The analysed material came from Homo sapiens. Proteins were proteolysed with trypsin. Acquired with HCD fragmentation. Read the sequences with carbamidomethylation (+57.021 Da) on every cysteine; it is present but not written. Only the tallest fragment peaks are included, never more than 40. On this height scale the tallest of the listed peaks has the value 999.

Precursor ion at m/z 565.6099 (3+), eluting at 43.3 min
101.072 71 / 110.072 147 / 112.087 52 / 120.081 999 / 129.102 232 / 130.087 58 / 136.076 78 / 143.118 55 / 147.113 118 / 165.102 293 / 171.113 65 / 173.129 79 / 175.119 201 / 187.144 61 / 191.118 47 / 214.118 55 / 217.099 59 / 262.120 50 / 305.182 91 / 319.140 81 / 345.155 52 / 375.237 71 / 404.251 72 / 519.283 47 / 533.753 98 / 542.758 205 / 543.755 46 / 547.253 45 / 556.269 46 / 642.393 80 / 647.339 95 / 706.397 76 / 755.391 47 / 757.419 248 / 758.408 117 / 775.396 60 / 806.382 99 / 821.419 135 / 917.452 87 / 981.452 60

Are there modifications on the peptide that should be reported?
Negative.

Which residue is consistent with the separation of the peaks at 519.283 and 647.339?
Subtraction gives 128.056, which matches the residue mass of glutamine (Q) (128.059).

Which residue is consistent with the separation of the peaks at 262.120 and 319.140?
Gap of 57.020 observed, consistent with residue mass 57.021 for glycine (G).

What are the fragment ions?
  147.11 y1
  305.18 y3
  404.25 y4
  519.28 y5
  647.34 y6
  775.40 y7
  262.12 b2
  319.14 b3
  129.10 y1-H2O
  130.09 y1-NH3
  101.07 immonium Q
  120.08 immonium F

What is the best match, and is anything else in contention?
FNGAPTANFQQDVGTK
Confidence: 0.99
Not ruled out: none

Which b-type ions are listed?
b2 and b3.

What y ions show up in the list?
y1, y3, y4, y5, y6 and y7.

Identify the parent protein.
Beta-galactoside alpha-2,6-sialyltransferase 1 (ST6GAL1, P15907), residues 211 to 226.

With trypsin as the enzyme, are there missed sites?
Missed cleavages: none.